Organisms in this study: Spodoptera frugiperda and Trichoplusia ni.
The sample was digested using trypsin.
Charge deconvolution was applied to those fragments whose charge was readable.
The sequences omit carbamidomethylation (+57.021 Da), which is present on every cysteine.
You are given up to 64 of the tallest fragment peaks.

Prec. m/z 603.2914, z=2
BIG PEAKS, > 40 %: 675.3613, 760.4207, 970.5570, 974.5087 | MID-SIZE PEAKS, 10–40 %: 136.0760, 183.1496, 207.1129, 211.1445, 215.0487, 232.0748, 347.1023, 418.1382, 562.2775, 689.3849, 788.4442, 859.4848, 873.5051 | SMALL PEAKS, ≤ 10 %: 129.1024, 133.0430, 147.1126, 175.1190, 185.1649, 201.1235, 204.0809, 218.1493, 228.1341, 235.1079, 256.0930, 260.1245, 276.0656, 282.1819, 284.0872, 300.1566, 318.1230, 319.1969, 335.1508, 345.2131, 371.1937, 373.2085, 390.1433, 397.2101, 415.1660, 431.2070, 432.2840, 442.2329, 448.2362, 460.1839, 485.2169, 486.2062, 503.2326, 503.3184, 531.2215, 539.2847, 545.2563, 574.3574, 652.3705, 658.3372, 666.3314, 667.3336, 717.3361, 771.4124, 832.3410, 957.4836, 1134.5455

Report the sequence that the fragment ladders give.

The neutral mass calculated from the precursor m/z 603.2914 and charge 2+ is 1204.568 Da.

y ions: C-terminus first, starting mass water plus a proton (19.018):
y1 175.1190: +156.1012 = R
y2 335.1508: +160.0318 = C(+57.02)
y3 448.2362: +113.0854 = L/I
y4 562.2775: +114.0413 = N
y5 675.3613: +113.0838 = L/I
y6 788.4442: +113.0829 = L/I
y7 859.4848: +71.0406 = A
y8 974.5087: +115.0239 = D
y9 1134.5455: +160.0368 = C(+57.02)
Spacing between the final y ion and MH+: 71.03 = A

b ladder (N-terminus first), start = proton (1.007):
b2 232.0748: +231.0675 = possibly A + C(+57.02)
b3 347.1023: +115.0275 = D
b4 418.1382: +71.0359 = A
b5 531.2215: +113.0833 = L/I

Matched to ACDAILNLCR, 1204.569 Da calc. The masses do not tell L from I, so that choice is not read from the ladders.

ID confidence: confident
Fragment matches:
- 133.0430: C(cam) immonium
- 175.1190: y1
- 204.0809: a2
- 228.1341: int LN
- 232.0748: b2
- 276.0656: int CD
- 300.1566: int DAI
- 318.1230: y2-NH3
- 335.1508: y2
- 347.1023: b3
- 390.1433: a4
- 418.1382: b4
- 431.2070: y3-NH3
- 448.2362: y3
- 460.1839: int CDAI
- 503.2326: a5
- 531.2215: b5
- 545.2563: y4-NH3
- 562.2775: y4
- 658.3372: y5-NH3
- 675.3613: y5
- 771.4124: y6-NH3
- 788.4442: y6
- 859.4848: y7
- 957.4836: y8-NH3
- 974.5087: y8
- 1134.5455: y9